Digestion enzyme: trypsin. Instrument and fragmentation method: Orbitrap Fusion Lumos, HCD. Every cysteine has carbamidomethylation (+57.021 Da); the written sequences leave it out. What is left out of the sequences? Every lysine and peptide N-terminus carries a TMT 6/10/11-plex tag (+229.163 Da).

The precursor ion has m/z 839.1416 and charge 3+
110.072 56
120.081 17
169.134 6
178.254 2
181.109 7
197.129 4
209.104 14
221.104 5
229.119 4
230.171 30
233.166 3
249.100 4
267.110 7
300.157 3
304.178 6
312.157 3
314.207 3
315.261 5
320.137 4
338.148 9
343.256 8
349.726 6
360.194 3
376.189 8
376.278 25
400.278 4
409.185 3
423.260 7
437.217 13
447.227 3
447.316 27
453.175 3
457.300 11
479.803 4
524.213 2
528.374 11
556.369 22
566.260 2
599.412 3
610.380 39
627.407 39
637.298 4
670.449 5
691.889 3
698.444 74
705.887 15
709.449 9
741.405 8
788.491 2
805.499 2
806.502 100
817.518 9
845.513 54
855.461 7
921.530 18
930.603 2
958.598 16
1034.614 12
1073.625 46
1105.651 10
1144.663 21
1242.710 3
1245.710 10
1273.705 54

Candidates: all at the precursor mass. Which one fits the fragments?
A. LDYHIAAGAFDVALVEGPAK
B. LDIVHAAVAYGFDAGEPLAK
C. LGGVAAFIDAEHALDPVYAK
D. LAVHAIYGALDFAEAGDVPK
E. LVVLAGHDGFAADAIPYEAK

LGGVAAFIDAEHALDPVYAK, candidate C.

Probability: 0.99
Assigned peaks:
mz,ion
110.072,imm H
120.081,imm F
169.134,int PV-CO
181.109,int HA-CO
197.129,int PV
209.104,int HA
229.119,int ID
230.171,intact tag
249.100,int EH-H2O
267.110,int EH
300.157,int IDA
312.157,int DPV
315.261,a1
320.137,int AEH-H2O
338.148,int AEH
343.256,b1
360.194,int PVY
376.189,int FID
376.278,y1
400.278,b2
409.185,int AEHA
437.217,int HALD
447.227,int AFID
447.316,y2
453.175,int DAEH
457.300,b3
528.374,a4
556.369,b4
599.412,a5
610.380,y3
627.407,b5
670.449,a6
698.444,b6
705.887,b12 2+
709.449,y4
741.405,b13 2+
806.502,y5
817.518,a7
845.513,b7
855.461,b15 2+
921.530,y6
930.603,a8
958.598,b8
1034.614,y7
1073.625,b9
1105.651,y8
1144.663,b10
1242.710,y9
1245.710,a11
1273.705,b11